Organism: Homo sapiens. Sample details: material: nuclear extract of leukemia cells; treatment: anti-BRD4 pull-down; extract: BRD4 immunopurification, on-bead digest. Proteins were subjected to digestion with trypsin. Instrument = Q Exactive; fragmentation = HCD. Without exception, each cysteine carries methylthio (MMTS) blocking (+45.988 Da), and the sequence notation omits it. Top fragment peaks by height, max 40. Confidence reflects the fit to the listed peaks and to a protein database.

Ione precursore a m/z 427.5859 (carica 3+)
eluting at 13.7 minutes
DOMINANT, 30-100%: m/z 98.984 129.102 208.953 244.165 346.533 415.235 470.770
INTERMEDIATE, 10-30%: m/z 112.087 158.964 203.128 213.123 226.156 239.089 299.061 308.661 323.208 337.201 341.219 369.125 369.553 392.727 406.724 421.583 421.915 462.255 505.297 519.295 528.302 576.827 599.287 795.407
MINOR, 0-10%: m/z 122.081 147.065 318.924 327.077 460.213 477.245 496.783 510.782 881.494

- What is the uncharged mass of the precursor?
  Multiplying (m/z − 1.00728) by 3 gives a neutral mass of 1279.736 Da.

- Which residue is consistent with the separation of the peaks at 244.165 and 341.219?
  The gap is 97.054, which matches proline (P), residue mass 97.053.

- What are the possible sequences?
  RESSRPVKPPK
Confidence: secure, 99%

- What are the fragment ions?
  112.087 imm R-17; 129.102 y1-18; 226.156 y2-18; 244.165 y2; 308.661 b5^2; 323.208 y3-18; 341.219 y3; 406.724 b7^2; 421.583 parent-18^3; 421.915 parent-17^3; 460.213 b4; 462.255 b8-17^2; 470.770 b8^2; 510.782 b9-17^2; 519.295 b9^2; 599.287 b5-17; 795.407 b7-17

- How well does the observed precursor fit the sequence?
  m/z calculated: 427.5860. Resulting error: -0.2 ppm.

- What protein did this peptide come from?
  Bromodomain-containing protein 4 (BRD4, O60885), residues 322 to 332.

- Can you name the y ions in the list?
  y2 and y3.